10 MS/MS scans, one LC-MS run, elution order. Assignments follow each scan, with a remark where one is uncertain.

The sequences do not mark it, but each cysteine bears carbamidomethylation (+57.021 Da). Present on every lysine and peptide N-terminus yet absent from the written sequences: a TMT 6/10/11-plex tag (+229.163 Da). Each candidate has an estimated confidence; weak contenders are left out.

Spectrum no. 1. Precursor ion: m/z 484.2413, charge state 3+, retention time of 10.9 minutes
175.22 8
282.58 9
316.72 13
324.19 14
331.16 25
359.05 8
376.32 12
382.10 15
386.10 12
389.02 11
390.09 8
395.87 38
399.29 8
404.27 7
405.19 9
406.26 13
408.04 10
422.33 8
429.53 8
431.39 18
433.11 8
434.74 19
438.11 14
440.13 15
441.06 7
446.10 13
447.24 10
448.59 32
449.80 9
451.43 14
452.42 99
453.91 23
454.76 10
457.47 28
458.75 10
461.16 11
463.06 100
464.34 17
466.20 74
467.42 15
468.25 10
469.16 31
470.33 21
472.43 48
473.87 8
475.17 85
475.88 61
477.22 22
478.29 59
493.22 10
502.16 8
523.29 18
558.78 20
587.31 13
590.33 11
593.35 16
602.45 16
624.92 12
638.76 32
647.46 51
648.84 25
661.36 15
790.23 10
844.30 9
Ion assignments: 175.22: y1, 406.26: y3, 477.22: y4, 590.33: y5, 431.39: b5 2+, 523.29: b7 2+, 558.78: b8 2+, 638.76: b9 2+, 422.33: b5-H2O 2+, 331.16: y6 2+ or b3 2+, 395.87: y7 2+ or b4 2+, 661.36: y6 or b3, 790.23: b4 or y7, 478.29: precursor-H2O 3+
ID: CRDEAIAACR
Est. probability: 99%

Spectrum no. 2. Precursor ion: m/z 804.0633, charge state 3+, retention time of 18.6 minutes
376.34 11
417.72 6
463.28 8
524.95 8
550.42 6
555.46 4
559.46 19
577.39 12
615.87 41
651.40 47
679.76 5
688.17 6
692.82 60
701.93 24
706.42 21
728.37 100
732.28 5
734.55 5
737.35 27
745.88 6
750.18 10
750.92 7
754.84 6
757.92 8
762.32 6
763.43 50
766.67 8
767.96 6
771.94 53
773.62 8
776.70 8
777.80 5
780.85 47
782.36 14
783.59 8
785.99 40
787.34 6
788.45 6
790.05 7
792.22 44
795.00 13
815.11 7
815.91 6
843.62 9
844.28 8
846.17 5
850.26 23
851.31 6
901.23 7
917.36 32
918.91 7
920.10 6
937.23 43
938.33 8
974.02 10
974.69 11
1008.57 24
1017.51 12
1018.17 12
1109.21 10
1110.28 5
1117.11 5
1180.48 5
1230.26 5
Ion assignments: 376.34: y1, 463.28: y2, 577.39: y3, 706.42: y4, 763.43: y5, 1008.57: y8, 555.46: y9 2+, 1180.48: y10, 615.87: b10 2+, 651.40: b11 2+, 701.93: b12 2+, 737.35: b13 2+, 780.85: b14 2+, 917.36: b17 2+, 974.69: b18 2+, 1018.17: b19 2+, 782.36: b6-H2O, 692.82: b12-H2O 2+, 728.37: b13-H2O 2+, 771.94: b14-H2O 2+, 559.46: b9 2+ or y3-H2O
ID: DHGSSSTSELATASSGENSK
Est. probability: 99%

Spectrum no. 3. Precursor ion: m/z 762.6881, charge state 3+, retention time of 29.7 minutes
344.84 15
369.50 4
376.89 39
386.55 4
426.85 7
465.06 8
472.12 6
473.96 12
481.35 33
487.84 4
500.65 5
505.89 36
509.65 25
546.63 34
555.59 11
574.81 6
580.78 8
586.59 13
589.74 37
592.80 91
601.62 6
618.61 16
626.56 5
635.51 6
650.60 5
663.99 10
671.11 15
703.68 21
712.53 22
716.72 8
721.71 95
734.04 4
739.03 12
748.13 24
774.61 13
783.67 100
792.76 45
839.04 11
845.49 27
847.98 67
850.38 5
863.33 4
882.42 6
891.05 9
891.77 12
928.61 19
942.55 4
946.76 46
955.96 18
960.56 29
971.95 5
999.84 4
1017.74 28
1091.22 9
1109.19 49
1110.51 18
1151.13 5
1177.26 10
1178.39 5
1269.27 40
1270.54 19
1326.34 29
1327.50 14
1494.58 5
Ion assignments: 592.80: y3, 792.76: y5, 960.56: y7, 1017.74: y8, 509.65: y8 2+, 589.74: y9 2+, 671.11: y10 2+, 971.95: y15 2+, 601.62: b3, 716.72: b4, 845.49: b5, 946.76: b6, 473.96: b6 2+, 555.59: b7 2+, 635.51: b8 2+, 663.99: b9 2+, 1494.58: b11, 748.13: b11 2+, 783.67: b12 2+, 847.98: b13 2+, 891.77: b14 2+, 955.96: b15 2+, 942.55: y7-H2O, 500.65: y8-H2O 2+, 928.61: b6-H2O, 626.56: b8-H2O 2+, 739.03: b11-H2O 2+, 839.04: b13-H2O 2+, 882.42: b14-H2O 2+, 580.78: y9-H2O 2+ or y9-NH3 2+, 703.68: b10-H2O 2+ or y4-H2O, 712.53: b10 2+ or y11-H2O 2+, 721.71: y11 2+ or y4, 774.61: y5-H2O or b12-H2O 2+
ID: NPCDETYCGPAAESEK
Est. probability: 99%

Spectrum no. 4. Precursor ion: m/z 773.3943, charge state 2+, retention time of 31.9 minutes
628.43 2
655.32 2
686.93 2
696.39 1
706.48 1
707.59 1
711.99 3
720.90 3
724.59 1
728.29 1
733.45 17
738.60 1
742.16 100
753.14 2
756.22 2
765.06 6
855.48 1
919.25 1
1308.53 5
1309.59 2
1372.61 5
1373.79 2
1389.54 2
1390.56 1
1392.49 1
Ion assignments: -
ID: TYGCELCGK
Est. probability: 60%
Could also be: none of these (40%)

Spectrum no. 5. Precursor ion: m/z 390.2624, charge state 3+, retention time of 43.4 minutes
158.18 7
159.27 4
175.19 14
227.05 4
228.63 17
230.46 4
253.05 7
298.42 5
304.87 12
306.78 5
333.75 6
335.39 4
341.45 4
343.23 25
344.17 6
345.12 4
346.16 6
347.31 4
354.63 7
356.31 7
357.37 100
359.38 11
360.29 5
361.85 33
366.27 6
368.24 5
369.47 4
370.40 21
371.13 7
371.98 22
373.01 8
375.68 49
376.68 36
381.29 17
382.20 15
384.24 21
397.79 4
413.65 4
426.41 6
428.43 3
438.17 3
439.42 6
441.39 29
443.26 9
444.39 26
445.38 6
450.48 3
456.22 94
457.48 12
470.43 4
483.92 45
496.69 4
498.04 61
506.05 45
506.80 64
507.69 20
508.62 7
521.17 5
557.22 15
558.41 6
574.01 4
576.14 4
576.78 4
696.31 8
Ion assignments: 175.19: y1, 359.38: y3, 456.22: y4, 228.63: y4 2+, 306.78: y5 2+, 343.23: b1, 444.39: b2, 557.22: b3, 357.37: b4 2+, 441.39: b6 2+, 498.04: b7 2+, 384.24: precursor-H2O 3+, 445.38: b2 isotope, 558.41: b3 isotope
ID: LTLRPALR
Est. probability: 99%

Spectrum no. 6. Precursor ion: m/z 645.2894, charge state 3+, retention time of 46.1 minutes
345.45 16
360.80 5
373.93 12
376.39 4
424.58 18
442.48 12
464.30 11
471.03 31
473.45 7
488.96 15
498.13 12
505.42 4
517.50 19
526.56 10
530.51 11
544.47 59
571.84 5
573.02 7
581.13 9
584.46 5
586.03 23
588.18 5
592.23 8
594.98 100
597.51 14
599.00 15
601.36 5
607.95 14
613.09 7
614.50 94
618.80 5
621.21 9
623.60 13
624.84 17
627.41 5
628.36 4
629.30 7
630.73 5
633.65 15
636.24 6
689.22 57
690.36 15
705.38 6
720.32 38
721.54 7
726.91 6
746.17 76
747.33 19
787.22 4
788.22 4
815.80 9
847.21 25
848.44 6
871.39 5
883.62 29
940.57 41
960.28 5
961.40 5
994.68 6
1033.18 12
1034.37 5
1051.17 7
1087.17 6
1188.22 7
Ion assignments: 464.30: y3, 592.23: y4, 689.22: y5, 345.45: y5 2+, 746.17: y6, 373.93: y6 2+, 847.21: y7, 424.58: y7 2+, 498.13: y8 2+, 526.56: y9 2+, 607.95: y10 2+, 621.21: b3, 720.32: b4, 940.57: b6, 544.47: b7 2+, 594.98: b8 2+, 623.60: b9 2+, 815.80: b12 2+, 614.50: b9-H2O 2+, 726.91: b11-H2O 2+, 871.39: b13-H2O 2+, 690.36: y5 isotope, 747.33: y6 isotope
ID: CACVYGFTGPQCER
Est. probability: 99%

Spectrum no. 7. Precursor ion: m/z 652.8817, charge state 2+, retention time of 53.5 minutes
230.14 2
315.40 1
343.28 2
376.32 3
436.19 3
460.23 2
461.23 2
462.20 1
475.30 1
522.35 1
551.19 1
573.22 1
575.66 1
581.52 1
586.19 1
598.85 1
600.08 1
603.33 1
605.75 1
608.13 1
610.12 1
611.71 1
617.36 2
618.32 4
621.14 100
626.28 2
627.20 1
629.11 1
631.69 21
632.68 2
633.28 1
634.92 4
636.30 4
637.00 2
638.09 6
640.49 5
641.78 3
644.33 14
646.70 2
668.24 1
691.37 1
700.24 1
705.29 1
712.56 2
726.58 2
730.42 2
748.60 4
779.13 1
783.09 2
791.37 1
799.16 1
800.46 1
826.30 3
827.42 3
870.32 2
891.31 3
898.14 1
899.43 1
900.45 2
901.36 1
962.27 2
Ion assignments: 891.31: y8
ID: IATANM[+15.9949]LGIR
Est. probability: 90%

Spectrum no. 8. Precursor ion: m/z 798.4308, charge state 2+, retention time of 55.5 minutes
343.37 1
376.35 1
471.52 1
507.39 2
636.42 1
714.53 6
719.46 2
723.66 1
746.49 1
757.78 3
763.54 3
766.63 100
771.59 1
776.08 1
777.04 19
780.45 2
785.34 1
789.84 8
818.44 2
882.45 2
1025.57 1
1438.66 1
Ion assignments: 376.35: y1, 507.39: y2, 636.42: y3, 882.45: y5, 714.53: b4, 766.63: y4-NH3
ID: LQQDVM[+15.9949]EMK
Est. probability: 99%

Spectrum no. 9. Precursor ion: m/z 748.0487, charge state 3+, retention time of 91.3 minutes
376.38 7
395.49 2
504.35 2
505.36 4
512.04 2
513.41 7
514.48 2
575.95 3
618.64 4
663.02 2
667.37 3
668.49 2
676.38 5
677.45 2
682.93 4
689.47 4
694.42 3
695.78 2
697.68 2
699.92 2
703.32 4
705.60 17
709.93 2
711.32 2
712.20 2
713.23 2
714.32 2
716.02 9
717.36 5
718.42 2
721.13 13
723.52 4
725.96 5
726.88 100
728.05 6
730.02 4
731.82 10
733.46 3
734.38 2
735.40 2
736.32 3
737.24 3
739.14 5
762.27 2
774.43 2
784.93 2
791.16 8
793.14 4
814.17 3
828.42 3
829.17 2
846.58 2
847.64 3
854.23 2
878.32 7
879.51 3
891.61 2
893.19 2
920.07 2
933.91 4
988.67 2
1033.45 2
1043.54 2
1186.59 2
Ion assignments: 376.38: y1, 513.41: y2, 676.38: y3, 682.93: y9 2+, 791.16: b5, 878.32: b6, 933.91: b14 2+, 514.48: y2 isotope, 677.45: y3 isotope, 879.51: b6 isotope
ID: VMLM[+15.9949]ASPSM[+15.9949]EDLYHK
Est. probability: 45%
Could also be: VM[+15.9949]LMASPSM[+15.9949]EDLYHK (45%)

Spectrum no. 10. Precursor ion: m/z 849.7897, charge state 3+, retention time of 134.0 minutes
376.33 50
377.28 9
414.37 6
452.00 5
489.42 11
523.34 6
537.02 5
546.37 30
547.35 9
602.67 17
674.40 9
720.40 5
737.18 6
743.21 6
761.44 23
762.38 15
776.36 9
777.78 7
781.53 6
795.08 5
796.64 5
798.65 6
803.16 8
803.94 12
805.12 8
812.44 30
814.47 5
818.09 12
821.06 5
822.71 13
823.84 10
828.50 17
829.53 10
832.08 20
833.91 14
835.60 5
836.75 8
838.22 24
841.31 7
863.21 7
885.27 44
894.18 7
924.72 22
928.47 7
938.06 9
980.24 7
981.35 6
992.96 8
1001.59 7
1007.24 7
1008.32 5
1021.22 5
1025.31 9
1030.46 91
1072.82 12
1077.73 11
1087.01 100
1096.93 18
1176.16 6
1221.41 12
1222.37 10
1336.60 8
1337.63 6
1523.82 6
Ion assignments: 376.33: y1, 489.42: y2, 546.37: y3, 674.40: y4, 761.44: y5, 924.72: y6, 720.40: y10 2+, 814.47: y12 2+, 414.37: b2, 776.36: b5, 1336.60: b11, 812.44: b13 2+, 894.18: b14 2+, 1001.59: b16 2+, 1030.46: b17 2+, 1087.01: b18 2+, 1523.82: y11-NH3, 833.91: y13-H2O 2+, 885.27: b14-H2O 2+, 928.47: b15-H2O 2+, 1021.22: b17-H2O 2+, 1077.73: b18-H2O 2+, 835.60: a6, 992.96: b16-H2O 2+ or b16-NH3 2+, 377.28: y1 isotope, 547.35: y3 isotope, 762.38: y5 isotope, 1337.63: b11 isotope
ID: AIYQASGSTIDWTYSQGIK
Est. probability: 99%

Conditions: Derived from Homo sapiens. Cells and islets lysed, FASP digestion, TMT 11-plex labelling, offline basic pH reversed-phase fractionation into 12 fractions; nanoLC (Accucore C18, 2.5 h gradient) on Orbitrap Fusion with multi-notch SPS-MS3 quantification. Conditions of this sample: run type: fraction series; material: hiPSC-derived pancreatic endocrine cells and adult pancreatic islets (mixed in TMT pool); extract: basic pH reversed-phase peptide fraction. Digestion protease: trypsin. Mass spectrometer Orbitrap Fusion, fragmentation CID. Fragment m/z values are accurate only to about 0.5.